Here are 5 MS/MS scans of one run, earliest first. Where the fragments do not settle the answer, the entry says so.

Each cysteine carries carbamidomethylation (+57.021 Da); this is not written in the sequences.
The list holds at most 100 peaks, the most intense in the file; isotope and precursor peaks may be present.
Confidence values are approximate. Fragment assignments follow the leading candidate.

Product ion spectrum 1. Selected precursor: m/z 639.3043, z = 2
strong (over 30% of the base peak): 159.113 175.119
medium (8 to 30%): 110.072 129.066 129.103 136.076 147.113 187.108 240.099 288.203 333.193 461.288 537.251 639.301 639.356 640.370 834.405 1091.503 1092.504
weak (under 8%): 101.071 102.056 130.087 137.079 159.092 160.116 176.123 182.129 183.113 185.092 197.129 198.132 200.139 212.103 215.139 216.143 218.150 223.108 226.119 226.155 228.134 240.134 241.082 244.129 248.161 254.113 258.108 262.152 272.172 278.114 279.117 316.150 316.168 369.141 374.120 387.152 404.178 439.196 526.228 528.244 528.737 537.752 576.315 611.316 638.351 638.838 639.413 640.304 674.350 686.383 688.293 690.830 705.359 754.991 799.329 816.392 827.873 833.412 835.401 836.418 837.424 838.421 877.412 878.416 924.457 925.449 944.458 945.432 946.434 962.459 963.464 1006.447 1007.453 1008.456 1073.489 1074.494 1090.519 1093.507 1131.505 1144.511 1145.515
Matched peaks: none made
Best hit: no confident match
Observed mass: 1276.594 Da

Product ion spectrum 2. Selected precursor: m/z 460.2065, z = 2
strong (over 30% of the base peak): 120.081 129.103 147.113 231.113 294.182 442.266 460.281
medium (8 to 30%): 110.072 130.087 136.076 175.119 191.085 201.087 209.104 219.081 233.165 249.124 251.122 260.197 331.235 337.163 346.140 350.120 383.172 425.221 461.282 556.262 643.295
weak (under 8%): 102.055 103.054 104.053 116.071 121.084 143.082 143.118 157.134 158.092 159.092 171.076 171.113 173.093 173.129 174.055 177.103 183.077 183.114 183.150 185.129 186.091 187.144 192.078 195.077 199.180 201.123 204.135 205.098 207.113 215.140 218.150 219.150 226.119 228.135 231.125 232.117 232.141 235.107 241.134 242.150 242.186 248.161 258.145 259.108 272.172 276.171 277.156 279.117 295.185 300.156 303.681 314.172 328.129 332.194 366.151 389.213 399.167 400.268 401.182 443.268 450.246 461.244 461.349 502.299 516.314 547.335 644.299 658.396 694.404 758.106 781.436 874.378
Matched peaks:
147.11 → y1
294.18 → y2
425.22 → y3
556.26 → y4
643.30 → y5
129.10 → y1-H2O
130.09 → y1-NH3
276.17 → y2-H2O
277.16 → y2-NH3
259.11 → b2-H2O
346.14 → b3-H2O
102.06 → a1
249.12 → a2
350.12 → int. SMM
366.15 → int. FSM
104.05 → imm M
120.08 → imm F
121.08 → imm F iso1
295.19 → y2 iso1
644.30 → y5 iso1
Best hit: EFSMMFK
ID confidence: 90%
Lower-ranked matches: nothing close
Modified residues: none
Precursor mass error: +0.5 ppm
Matched intensity: 40%
Observed mass: 918.398 Da
Order not fixed by the main ion series: E1-F2

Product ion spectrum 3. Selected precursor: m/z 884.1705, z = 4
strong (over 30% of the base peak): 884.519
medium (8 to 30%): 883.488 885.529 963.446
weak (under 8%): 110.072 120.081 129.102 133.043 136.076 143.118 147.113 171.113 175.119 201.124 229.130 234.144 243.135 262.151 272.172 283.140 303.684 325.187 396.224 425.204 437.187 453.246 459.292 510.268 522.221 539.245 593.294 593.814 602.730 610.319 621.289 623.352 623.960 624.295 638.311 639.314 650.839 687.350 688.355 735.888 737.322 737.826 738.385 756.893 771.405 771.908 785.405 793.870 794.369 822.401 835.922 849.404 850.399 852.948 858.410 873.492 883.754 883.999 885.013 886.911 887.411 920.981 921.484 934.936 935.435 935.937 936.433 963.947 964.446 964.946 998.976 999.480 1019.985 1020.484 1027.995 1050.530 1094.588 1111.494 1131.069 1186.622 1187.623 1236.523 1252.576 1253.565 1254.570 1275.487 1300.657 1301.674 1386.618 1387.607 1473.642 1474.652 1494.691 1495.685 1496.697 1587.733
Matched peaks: none made
Best hit: no peptide assigned
Observed mass: 3532.653 Da

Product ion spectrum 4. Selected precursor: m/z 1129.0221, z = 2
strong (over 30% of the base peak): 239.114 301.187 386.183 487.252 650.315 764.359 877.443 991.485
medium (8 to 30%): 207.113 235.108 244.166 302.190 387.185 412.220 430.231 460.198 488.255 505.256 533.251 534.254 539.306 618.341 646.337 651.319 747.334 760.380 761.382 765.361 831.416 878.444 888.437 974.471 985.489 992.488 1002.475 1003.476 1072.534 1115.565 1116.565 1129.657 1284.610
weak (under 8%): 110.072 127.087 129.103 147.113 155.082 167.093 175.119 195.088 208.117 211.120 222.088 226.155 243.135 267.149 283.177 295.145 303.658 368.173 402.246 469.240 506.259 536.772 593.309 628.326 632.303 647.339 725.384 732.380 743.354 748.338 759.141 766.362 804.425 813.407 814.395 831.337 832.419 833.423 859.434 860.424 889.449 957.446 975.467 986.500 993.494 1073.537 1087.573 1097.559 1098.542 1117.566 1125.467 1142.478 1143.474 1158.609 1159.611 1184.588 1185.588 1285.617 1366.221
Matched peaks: none made
Best hit: unassigned
Observed mass: 2256.030 Da

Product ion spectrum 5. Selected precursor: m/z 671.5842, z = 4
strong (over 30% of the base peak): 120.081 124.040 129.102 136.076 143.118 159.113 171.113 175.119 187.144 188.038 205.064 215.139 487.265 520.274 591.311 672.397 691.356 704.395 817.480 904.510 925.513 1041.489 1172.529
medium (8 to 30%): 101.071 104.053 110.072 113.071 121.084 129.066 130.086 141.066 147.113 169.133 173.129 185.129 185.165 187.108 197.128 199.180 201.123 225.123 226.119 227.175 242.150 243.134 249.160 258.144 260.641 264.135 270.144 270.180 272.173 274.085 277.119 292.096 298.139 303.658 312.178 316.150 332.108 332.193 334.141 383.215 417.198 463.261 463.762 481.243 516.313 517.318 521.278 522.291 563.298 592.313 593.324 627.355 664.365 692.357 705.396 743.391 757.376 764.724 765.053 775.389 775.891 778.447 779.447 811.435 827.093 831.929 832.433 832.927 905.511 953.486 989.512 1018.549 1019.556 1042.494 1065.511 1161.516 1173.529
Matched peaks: none made
Best hit: no peptide assigned
Observed mass: 2682.308 Da
Several fragments fit a peptide of similar m/z: GM[+15.9949]SVSDLADKLSTDDLNSLIAHAHR, charge 4, m/z 671.33; its peaks: y1 175.12, b2 205.06, b3 292.10, y2 312.18, y3 383.22, y4 520.27, y5 591.31, y6 704.40, y7 817.48, y8 904.51, y9 1018.55

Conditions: Digestion was done with trypsin. The fragments were produced by HCD.